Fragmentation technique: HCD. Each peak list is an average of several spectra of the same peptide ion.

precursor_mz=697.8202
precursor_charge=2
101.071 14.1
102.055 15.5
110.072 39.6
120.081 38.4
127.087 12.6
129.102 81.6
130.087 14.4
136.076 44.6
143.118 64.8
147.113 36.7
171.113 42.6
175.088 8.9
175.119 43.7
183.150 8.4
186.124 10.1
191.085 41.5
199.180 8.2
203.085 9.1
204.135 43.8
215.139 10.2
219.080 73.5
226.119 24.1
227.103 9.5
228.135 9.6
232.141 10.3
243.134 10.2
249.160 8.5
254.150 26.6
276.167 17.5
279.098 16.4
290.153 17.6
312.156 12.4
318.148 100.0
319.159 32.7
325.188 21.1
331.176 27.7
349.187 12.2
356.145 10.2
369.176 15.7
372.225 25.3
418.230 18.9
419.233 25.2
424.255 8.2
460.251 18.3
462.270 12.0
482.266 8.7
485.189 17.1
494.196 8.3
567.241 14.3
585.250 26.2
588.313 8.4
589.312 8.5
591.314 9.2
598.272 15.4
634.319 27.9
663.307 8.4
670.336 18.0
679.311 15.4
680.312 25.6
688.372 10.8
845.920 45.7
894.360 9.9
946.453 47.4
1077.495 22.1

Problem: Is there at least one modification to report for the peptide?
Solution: Yes, modified as follows: oxidation on M1 and oxidation on W10.

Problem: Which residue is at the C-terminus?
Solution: K, that is, lysine.

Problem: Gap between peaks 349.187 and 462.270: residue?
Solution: The two peaks differ by 113.083; this matches leucine or isoleucine (L/I), residue mass 113.084.

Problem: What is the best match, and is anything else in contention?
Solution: M[+15.9949]AVMPEEELW[+15.9949]K
Posterior probability: 99%

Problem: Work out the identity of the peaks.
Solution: b3 = 318.148, y1-H2O = 129.102, b2 = 219.080, y7 = 946.453, a2 = 191.085, y1 = 147.113, y2-H2O = 331.176, b3-CH4SO = 254.150, y8 = 1077.495, a3 = 290.153, internal-PEEE = 485.189, Imm-E = 102.055, internal-PEEEL = 598.272, y1-NH3 = 130.087, y2 = 349.187, y3 = 462.270, internal-PEE = 356.145, y4 = 591.314

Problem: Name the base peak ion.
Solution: The ion b3 accounts for m/z 318.148: the first 3 residues (MAV), charge 1+.

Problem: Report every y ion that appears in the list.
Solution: y1, y2, y3, y4, y7 and y8.

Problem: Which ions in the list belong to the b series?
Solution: b2 and b3.

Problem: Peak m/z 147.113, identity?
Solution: The peak at m/z 147.113 is y1: the last residue (K), charge 1+.